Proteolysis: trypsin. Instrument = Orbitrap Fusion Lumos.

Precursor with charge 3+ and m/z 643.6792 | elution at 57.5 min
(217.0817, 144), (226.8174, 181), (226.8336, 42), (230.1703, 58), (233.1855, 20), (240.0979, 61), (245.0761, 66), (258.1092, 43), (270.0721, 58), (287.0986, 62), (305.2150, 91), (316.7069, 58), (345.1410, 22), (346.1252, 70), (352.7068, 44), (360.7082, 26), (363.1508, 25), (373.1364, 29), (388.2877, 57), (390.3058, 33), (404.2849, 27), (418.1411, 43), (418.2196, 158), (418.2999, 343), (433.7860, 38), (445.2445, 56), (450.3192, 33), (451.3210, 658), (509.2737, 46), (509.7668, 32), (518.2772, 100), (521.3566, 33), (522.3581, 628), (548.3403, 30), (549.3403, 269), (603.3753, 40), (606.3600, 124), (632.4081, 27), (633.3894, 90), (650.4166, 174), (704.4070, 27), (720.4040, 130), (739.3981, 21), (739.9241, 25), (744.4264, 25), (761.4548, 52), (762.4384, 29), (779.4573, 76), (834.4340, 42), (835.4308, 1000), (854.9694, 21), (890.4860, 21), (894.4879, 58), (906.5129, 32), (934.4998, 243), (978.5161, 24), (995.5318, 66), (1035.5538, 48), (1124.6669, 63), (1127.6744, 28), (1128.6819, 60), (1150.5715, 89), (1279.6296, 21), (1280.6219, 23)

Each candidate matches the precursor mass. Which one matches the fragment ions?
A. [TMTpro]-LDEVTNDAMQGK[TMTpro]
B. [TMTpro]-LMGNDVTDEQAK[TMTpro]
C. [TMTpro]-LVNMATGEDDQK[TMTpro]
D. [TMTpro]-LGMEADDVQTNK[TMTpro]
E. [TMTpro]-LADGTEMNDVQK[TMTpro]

Option B: [TMTpro]-LMGNDVTDEQAK[TMTpro]. Per candidate, the matched b and y ions number 2 for A, 15 for B, 3 for C, 3 for D and 3 for E.

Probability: 99%
Fragment assignments: b5+ = 835.4308, y1+ = 451.3210, y2+ = 522.3581, b1+ = 418.2999, b2+ = 549.3403, b6+ = 934.4998, y3+ = 650.4166, int(TD) = 217.0817, b4+ = 720.4040, b3+ = 606.3600, cleaved tag = 305.2150, y3-NH3+ = 633.3894, b8+ = 1150.5715, y4+ = 779.4573, int(TDE) = 346.1252, int(DE) = 245.0761, y6+ = 995.5318, int(GND) = 287.0986, int(EQ-H2O) = 240.0979, y5+ = 894.4879, y4-H2O+ = 761.4548, b7+ = 1035.5538, int(MGND) = 418.1411, int(EQ) = 258.1092, a1+ = 390.3058, y4-NH3+ = 762.4384, int(DEQ) = 373.1364, y3-H2O+ = 632.4081, y6-NH3+ = 978.5161, b9+ M+1 = 1280.6219, b9+ = 1279.6296